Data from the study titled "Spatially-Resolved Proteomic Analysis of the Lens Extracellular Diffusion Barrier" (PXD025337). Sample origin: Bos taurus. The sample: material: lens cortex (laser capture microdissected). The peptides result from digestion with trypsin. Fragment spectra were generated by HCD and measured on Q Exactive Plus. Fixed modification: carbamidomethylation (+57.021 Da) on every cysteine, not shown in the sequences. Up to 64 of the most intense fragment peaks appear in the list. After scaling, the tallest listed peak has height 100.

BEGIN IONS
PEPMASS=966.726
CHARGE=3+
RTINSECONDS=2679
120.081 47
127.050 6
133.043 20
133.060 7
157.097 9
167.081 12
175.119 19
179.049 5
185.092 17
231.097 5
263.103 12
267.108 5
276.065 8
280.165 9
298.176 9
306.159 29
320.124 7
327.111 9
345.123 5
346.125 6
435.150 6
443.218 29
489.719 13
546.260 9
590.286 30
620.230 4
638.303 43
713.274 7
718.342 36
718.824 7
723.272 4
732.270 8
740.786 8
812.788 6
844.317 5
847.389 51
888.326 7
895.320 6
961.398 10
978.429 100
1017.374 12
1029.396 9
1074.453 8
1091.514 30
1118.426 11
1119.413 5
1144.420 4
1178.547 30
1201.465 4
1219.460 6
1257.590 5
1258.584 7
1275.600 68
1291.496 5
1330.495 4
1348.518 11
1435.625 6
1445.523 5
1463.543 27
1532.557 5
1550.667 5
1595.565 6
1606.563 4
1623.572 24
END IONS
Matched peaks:
175.12 → y1 +R
306.16 → y2 +M
443.22 → y3 +H
590.29 → y4 +F
718.34 → y5 +Q
847.39 → y6 +E
978.43 → y7 +M
489.72 → y7++
1091.51 → y8 +I
546.26 → y8++
1178.55 → y9 +S
1275.60 → y10 +P
638.30 → y10++
1435.63 → y11 +C
1550.67 → y12 +D
1074.45 → y17++
320.12 → b3 +GDF
435.15 → b4 +N(deam)
620.23 → b6 +GQ
888.33 → b8 +MH
1017.37 → b9 +E
1118.43 → b10 +T
1219.46 → b11 +T
1348.52 → b12 +E
1463.54 → b13 +D
732.27 → b13++
1623.57 → b14 +C
961.40 → y7-NH3
1257.59 → y10-H2O
1201.47 → b11-H2O
1330.50 → b12-H2O
1445.52 → b13-H2O
723.27 → b13-H2O++
895.32 → b16-H2O++
1595.57 → a14
157.10 → int PS-CO
167.08 → int PS-H2O
185.09 → int PS
231.10 → int ET
263.10 → int DF
267.11 → int HE
276.07 → int DC
280.17 → int PSI-H2O
298.18 → int PSI
327.11 → int CPS-H2O
345.12 → int CPS
346.13 → int TED
120.08 → imm F
133.04 → imm C(cam)
1258.58 → y10-H2O M+1
Candidate peptides:
1) GDFN(deam)GQMHETTEDCPSIMEQFHMR	0.98
Intensity explained: 91%; Backbone bonds with an ion: 20 of 23; Organism: Bos taurus; Measured neutral mass: 2897.156 Da